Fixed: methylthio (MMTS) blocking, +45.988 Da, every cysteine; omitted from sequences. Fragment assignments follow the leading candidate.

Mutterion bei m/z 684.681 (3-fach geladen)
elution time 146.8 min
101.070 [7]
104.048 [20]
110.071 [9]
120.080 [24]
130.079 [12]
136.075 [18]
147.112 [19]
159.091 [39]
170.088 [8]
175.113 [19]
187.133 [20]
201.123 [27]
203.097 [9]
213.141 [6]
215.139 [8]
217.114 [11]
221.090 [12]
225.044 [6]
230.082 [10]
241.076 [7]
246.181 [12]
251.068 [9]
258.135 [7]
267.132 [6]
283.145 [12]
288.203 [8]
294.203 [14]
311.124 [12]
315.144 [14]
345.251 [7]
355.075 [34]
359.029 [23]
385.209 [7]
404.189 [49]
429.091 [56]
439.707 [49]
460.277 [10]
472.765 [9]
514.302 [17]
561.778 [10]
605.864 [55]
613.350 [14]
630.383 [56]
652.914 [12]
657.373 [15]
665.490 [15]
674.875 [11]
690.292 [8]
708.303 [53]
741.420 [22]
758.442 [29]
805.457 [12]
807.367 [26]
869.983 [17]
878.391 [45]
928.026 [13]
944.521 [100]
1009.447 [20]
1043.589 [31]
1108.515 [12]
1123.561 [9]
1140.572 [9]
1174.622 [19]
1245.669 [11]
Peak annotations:
m/z 944.521: y8
m/z 630.383: y6
m/z 708.303: b7
m/z 159.091: imm. W
m/z 1043.589: y9
m/z 758.442: y7
m/z 807.367: b8
m/z 741.420: y7-NH3
m/z 1009.447: b10
m/z 147.112: y1
m/z 1174.622: y10
m/z 136.075: imm. Y
m/z 613.350: y6-NH3
m/z 315.144: internal WQ
m/z 246.181: y2
m/z 1108.515: b11
m/z 1245.669: y11
m/z 460.277: y4
m/z 472.765: y8++
m/z 690.292: b7-H2O
m/z 101.070: imm. Q
m/z 345.251: y3
m/z 385.209: internal GLDV
Assignment: YM[+15.9949]GSGPVVAMVWQGLDVVK (confidence 99%)
Theoretical neutral mass: 2051.0220 Da | Explained intensity: 43% | Bonds covered: 11 of 18 | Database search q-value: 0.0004 | Organism: Heligmosomoides polygyrus

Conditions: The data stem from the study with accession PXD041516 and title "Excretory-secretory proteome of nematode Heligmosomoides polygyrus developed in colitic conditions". In terms of species, the sample is from Heligmosomoides polygyrus bakeri. Sample details: material: excretory-secretory products; time: L4 stage (6 days post infection). Digested with trypsin. The experiment used LTQ Orbitrap Elite as its mass spectrometer.